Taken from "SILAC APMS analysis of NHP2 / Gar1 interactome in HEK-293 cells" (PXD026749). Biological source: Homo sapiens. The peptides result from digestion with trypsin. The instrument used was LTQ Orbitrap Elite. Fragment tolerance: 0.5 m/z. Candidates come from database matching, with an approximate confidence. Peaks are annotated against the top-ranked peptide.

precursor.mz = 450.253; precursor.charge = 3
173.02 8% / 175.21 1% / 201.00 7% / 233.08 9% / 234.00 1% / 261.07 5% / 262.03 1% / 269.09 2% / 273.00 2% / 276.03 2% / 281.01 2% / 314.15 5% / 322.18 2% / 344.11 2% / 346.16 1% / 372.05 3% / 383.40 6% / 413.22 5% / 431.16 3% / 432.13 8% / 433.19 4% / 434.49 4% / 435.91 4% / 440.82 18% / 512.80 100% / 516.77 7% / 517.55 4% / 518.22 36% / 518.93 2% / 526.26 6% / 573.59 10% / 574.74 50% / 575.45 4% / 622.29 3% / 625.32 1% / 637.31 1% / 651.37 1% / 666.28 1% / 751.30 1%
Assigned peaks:
- b2, 201.00
- b3, 314.15
- y7^2+, 413.22
- y9^2+, 518.22
- b11-H2O^2+, 573.59
- y10^2+, 574.74
Peptide call: SLLPLSTSLDHR[Label:13C(6)15N(4)]
Match confidence: very high, 99%
Not ruled out: none
Mods: a heavy SILAC label on R12
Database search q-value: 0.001
Species: Homo sapiens
Precursor neutral mass: 1347.737 Da